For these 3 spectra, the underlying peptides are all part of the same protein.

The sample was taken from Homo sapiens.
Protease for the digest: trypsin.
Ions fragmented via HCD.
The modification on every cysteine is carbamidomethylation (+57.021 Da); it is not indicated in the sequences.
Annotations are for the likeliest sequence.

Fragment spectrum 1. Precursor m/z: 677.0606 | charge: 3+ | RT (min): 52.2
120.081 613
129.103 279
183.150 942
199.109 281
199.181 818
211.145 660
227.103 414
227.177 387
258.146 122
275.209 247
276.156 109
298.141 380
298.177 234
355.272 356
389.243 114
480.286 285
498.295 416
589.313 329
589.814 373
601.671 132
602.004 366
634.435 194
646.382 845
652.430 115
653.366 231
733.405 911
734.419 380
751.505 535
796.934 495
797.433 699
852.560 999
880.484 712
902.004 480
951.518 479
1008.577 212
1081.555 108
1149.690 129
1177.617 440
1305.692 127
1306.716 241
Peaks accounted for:
b8	852.56
int. LP-CO	183.15
y7	733.41
y6	646.38
int. LL-CO	199.18
y8	880.48
int. LP	211.15
immonium F	120.08
b7	751.51
y9	951.52
y11	1177.62
int. PLSVT	498.30
int. PE	227.10
int. LL	227.18
int. PEA	298.14
y11^2+ 13C	589.81
b3	355.27
y11^2+	589.31
int. TP	199.11
y1-H2O	129.10
int. PLS	298.18
b6-H2O	634.44
b11	1149.69
y2-H2O	258.15
y3	389.24
y2	276.16
Ranking:
- KLLPLSVTPEAFSGTVIEK - secure

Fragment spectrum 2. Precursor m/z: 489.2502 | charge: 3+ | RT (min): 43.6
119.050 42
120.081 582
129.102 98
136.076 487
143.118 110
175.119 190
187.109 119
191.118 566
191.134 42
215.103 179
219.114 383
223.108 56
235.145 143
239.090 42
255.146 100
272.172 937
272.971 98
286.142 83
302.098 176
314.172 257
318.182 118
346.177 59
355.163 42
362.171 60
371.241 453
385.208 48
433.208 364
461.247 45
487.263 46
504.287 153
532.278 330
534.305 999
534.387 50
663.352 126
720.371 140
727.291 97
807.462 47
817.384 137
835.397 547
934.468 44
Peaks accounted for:
y4	534.31
y2	272.17
immonium F	120.08
a2	191.12
y7	835.40
immonium Y	136.08
y3	371.24
b2	219.11
b4	433.21
b5	532.28
int. VDV	314.17
y1	175.12
int. VD	215.10
int. N(+0.98)GE	302.10
a5	504.29
y6	720.37
y7-H2O	817.38
y5	663.35
int. VD-CO	187.11
b3	318.18
y2-NH3	255.15
int. FVD	362.17
y8	934.47
Ranking:
- AFVDVVN(+0.98)GEYVPR - secure

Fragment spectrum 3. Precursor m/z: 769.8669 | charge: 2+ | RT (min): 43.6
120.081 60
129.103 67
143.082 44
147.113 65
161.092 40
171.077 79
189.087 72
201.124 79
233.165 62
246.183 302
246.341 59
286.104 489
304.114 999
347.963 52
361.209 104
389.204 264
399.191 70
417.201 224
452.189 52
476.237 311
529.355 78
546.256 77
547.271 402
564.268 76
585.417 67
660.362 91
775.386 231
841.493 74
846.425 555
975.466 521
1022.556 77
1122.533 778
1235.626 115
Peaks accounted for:
b3	304.11
y10	1122.53
y8	846.43
y9	975.47
b3-H2O	286.10
y5	547.27
y4	476.24
y2	246.18
a4	389.20
y7	775.39
b4	417.20
y11	1235.63
y3	361.21
y6	660.36
b2-H2O	171.08
b5-H2O	546.26
b5	564.27
b2	189.09
b4-H2O	399.19
y1-H2O	129.10
y1	147.11
immonium F	120.08
a2	161.09
Ranking:
- TSDIFEADIAN(+0.98)DVK - secure

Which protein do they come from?
Unconventional prefoldin RPB5 interactor 1 (URI1, O94763).

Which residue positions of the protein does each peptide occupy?
TSDIFEADIANDVK (187-200), AFVDVVNGEYVPR (394-406), KLLPLSVTPEAFSGTVIEK (466-484).

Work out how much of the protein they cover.
46/535 residues (9%).